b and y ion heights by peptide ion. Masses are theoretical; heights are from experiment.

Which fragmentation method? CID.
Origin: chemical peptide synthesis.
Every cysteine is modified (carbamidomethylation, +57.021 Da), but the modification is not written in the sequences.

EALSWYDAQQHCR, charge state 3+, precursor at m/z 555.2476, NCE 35
```
936.410;1 b8
914.390;1 y7
865.373;1 b7
799.363;1 y6
767.846;1 y12^2
750.346;1 b6
745.312;1 b12^2
732.328;10 y11^2
728.326;1 y5
675.786;29 y10^2
665.297;1 b11^2
632.270;37 y9^2
587.282;1 b5
539.230;100 y8^2
472.209;1 y3
457.698;12 y7^2
401.203;1 b4
400.185;2 y6^2
335.150;1 y2
314.171;1 b3
300.637;1 y4^2
236.608;1 y3^2
201.087;1 b2
175.119;1 y1
168.078;1 y2^2
```

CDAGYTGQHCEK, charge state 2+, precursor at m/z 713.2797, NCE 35
```
1279.447;20 b11
1150.495;38 y10
1150.404;38 b10
1079.458;100 y9
1022.436;38 y8
990.373;10 b9
859.373;53 y7
853.315;5 b8
758.325;20 y6
668.234;46 b6
640.227;33 b11^2
633.264;14 y11^2
575.751;81 y10^2
575.706;81 b10^2
573.245;26 y4
567.187;21 b5
540.232;16 y9^2
436.186;15 y3
404.123;11 b4
379.666;6 y6^2
347.102;7 b3
276.155;8 y2
276.065;8 b2
```

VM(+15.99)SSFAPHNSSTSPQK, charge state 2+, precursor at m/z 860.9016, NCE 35
```
1574.690;1 b15
1474.692;6 y14
1446.632;1 b14
1387.660;3 y13
1349.579;8 b13
1300.628;7 y12
1262.547;3 b12
1161.499;1 b11
1153.560;24 y11
1082.522;100 y10
1074.467;2 b10
987.435;4 b9
985.470;5 y9
873.392;3 b8
848.411;9 y8
811.367;7 y15^2
787.849;1 b15^2
737.850;18 y14^2
736.333;1 b7
734.368;7 y7
723.820;1 b14^2
694.334;3 y13^2
675.293;1 b13^2
650.818;1 y12^2
647.336;3 y6
639.281;5 b6
631.777;1 b12^2
581.253;1 b11^2
577.283;1 y11^2
568.244;2 b5
560.304;2 y5
541.765;3 y10^2
494.221;1 b9^2
493.239;1 y9^2
459.256;5 y4
437.200;1 b8^2
421.175;1 b4
372.224;7 y3
334.143;1 b3
275.171;1 y2
247.111;1 b2
```

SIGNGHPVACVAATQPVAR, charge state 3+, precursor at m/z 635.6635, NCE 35
```
1335.647;1 b14
1234.600;3 b13
1163.563;3 b12
1143.594;1 y11
1092.526;9 b11
1072.557;1 y10
993.457;5 b10
912.526;4 y9
909.476;3 y18^2
865.936;3 b18^2
852.934;27 y17^2
830.417;12 b17^2
824.423;5 y16^2
813.458;20 y8
767.401;3 y15^2
762.389;3 b8
742.421;25 y7
738.891;7 y14^2
732.357;65 b15^2
671.383;31 y6
670.361;8 y13^2
668.327;13 b14^2
663.321;2 b7
617.803;100 b13^2
582.285;31 b12^2
572.301;8 y11^2
570.336;24 y5
566.268;4 b6
546.766;28 b11^2
536.782;10 y10^2
497.232;11 b10^2
456.767;3 y9^2
442.277;56 y4
429.209;2 b5
417.217;2 b9^2
407.233;4 y8^2
372.188;1 b4
371.714;3 y7^2
345.224;2 y3
336.195;3 y6^2
332.164;2 b7^2
285.672;4 y5^2
258.145;6 b3
246.156;3 y2
201.123;3 b2
```

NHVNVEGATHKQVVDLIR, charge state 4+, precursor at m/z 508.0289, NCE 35
```
1059.497;1 b10
970.604;1 y8
922.438;1 b9
889.500;1 y16^2
871.453;1 b16^2
842.509;2 y7
821.390;5 b8
782.944;3 y14^2
757.397;1 b14^2
750.353;4 b7
733.410;20 y13^2
714.451;5 y6
707.863;7 b13^2
693.331;13 b6
668.888;100 y12^2
658.329;5 b12^2
640.378;12 y11^2
618.999;2 b17^3
615.382;15 y5
604.859;23 y10^2
594.299;10 b11^2
593.336;22 y16^3
581.304;3 b16^3
564.289;30 b5
560.313;5 y15^3
554.335;13 y9^2
543.609;8 b15^3
530.252;2 b10^2
522.298;3 y14^3
516.314;30 y4
505.267;1 b14^3
489.276;10 y13^3
485.806;10 y8^2
472.244;16 b13^3
465.220;25 b4
446.261;29 y12^3
439.222;2 b12^3
427.254;4 y11^3
421.758;3 y7^2
411.199;5 b8^2
403.575;5 y10^3
401.287;13 y3
396.535;1 b11^3
369.893;3 y9^3
353.837;3 b10^3
351.178;4 b3
347.169;5 b6^2
324.206;7 y8^3
308.195;3 y5^2
288.203;5 y2
282.648;2 b5^2
252.109;8 b2
233.114;1 b4^2
201.147;3 y3^2
176.092;1 b3^2
175.119;2 y1
```

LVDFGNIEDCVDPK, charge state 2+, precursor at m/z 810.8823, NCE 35
```
1507.673;1 y13
1474.652;1 b13
1408.605;27 y12
1377.599;65 b12
1293.578;18 y11
1262.572;17 b11
1163.504;3 b10
1146.510;52 y10
1089.488;22 y9
1003.473;11 b9
975.445;34 y8
888.446;10 b8
862.361;100 y7
759.404;28 b7
754.340;7 y13^2
733.319;35 y6
704.806;42 y12^2
647.293;16 y11^2
646.320;8 b6
618.292;18 y5
573.758;2 y10^2
545.248;1 y9^2
532.277;5 b5
488.226;1 y8^2
475.255;5 b4
458.261;3 y4
359.193;16 y3
328.187;14 b3
244.166;28 y2
```

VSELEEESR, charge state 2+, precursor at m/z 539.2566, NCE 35
```
978.437;27 y8
903.394;3 b8
891.405;64 y7
816.362;9 b7
762.363;69 y6
687.320;8 b6
649.279;100 y5
558.277;14 b5
520.236;57 y4
489.722;16 y8^2
446.206;16 y7^2
429.234;27 b4
391.194;24 y3
381.685;1 y6^2
325.143;2 y5^2
316.150;18 b3
262.151;24 y2
187.108;13 b2
175.119;3 y1
```

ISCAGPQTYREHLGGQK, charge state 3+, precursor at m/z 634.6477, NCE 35
```
1400.638;1 b12
1263.579;1 b11
1188.612;1 y10
978.435;1 b9
924.501;1 y8
894.926;67 y16^2
878.415;6 b16^2
851.410;100 y15^2
785.875;1 b14^2
771.395;64 y14^2
768.400;1 y7
757.364;2 b13^2
735.876;74 y13^2
714.324;1 b7
707.365;23 y12^2
700.822;1 b12^2
658.839;1 y11^2
639.357;1 y6
632.293;1 b11^2
594.810;4 y10^2
586.265;2 b6
544.286;2 y9^2
502.298;1 y5
489.213;2 b5
462.754;1 y8^2
432.191;3 b4
389.214;1 y4
361.154;2 b3
332.193;1 y3
320.182;1 y6^2
275.171;1 y2
201.123;3 b2
195.111;1 y4^2
```

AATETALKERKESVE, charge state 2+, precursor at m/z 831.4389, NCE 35
```
1590.833;1 y14
1519.796;1 y13
1514.817;1 b14
1418.749;2 y12
1415.749;1 b13
1328.717;2 b12
1289.706;8 y11
1199.674;9 b11
1188.658;13 y10
1117.621;20 y9
1071.579;8 b10
1004.537;30 y8
915.478;12 b9
876.442;28 y7
795.920;4 y14^2
786.436;2 b8
760.402;17 y13^2
757.912;100 b14^2
747.400;25 y6
709.878;6 y12^2
708.378;15 b13^2
664.862;19 b12^2
658.341;4 b7
645.357;18 y11^2
600.341;12 b11^2
594.833;5 y10^2
591.298;7 y5
559.314;1 y9^2
545.257;5 b6
536.293;1 b10^2
502.772;1 y8^2
474.219;1 b5
463.203;1 y4
458.243;1 b9^2
373.172;1 b4
334.161;1 y3
247.129;1 y2
244.129;1 b3
```

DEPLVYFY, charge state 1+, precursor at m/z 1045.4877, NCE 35
```
930.461;1 y7
864.414;100 b7
801.418;53 y6
717.345;63 b6
704.365;1 y5
591.281;4 y4
554.282;39 b5
492.213;2 y3
455.214;8 b4
342.130;2 b3
329.150;2 y2
```